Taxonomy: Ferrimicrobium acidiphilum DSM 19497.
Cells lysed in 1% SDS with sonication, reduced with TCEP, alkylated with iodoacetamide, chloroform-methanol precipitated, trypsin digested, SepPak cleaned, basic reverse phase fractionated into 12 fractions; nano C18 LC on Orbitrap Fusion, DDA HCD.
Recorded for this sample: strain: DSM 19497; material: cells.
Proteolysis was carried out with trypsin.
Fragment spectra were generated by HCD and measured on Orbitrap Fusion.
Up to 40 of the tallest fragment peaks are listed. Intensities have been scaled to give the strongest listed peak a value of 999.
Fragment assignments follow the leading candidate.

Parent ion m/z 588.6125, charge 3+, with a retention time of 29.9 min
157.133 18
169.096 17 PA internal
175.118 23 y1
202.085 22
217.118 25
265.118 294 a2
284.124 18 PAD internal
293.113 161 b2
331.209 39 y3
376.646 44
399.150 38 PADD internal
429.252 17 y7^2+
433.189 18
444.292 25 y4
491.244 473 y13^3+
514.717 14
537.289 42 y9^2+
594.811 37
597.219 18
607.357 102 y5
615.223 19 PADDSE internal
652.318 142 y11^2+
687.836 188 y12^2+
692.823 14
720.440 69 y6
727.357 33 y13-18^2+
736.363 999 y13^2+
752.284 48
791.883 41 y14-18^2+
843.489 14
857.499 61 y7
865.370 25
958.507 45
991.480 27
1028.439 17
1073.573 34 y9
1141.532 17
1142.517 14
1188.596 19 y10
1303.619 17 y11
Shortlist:
1. YEPADDSEHLYLGVR (0.99)
Formula: C78H114N20O27 | Error: -0.3 ppm | Explained intensity: 87% | Source protein: Phenylalanine--tRNA ligase beta subunit (pheT, A0A0D8FSR6) | Residues: 757-771 | Organism: Ferrimicrobium acidiphilum | Observed mass: 1762.816 Da | Order taken from the database: Y1-E2, S7-E8, G13-V14